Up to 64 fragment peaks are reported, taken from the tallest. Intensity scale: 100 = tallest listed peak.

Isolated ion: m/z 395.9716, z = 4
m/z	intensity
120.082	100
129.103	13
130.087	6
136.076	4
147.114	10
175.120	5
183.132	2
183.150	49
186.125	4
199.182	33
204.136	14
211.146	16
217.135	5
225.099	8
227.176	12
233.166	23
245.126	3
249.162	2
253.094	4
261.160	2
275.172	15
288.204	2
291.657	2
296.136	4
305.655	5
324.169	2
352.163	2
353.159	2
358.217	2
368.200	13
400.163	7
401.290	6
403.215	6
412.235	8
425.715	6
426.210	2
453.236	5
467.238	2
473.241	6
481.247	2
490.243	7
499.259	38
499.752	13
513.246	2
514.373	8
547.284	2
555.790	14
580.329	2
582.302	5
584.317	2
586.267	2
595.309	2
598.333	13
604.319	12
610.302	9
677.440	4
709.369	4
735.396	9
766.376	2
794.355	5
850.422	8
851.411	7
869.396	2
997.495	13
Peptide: ILFPIFDHVSHAGK
Conf.: firm
Other contenders: none
Precursor mass error: +3.9 ppm | Matched intensity: 85% | Bonds covered: 12 of 13 | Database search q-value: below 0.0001 | Stretches of unproven order: none
Assigned peaks:
147.11  y1
204.14  y2
275.17  y3
412.24  y4
499.26  y5
598.33  y6
735.40  y7
368.20  y7²⁺
850.42  y8
425.72  y8²⁺
997.50  y9
555.79  y10²⁺
604.32  y11²⁺
403.22  y11³⁺
227.18  b2
129.10  y1-H2O
130.09  y1-NH3
186.13  y2-H2O
481.25  y5-H2O
580.33  y6-H2O
490.24  y9-H2O²⁺
547.28  y10-NH3²⁺
595.31  y11-H2O²⁺
199.18  a2
183.15  internal PI-CO
211.15  internal PI
225.10  internal SH
233.17  internal LF-CO
253.09  internal DH
261.16  internal LF
296.14  internal SHA
324.17  internal HVS
352.16  internal DHV
353.16  internal SHAG
358.22  internal LFP
400.16  internal FDH
473.24  internal PIFD
513.25  internal IFDH
610.30  internal PIFDH
709.37  internal PIFDHV
120.08  immonium F

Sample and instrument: The sample material stems from Arabidopsis thaliana. The sample: strain: Col-0; genotype: wild type; material: seedlings (cotyledons); treatment: lincomycin; time: 6 days after sowing; extract: soluble protein fraction. The protease used was trypsin. Note that the instrument was Q Exactive.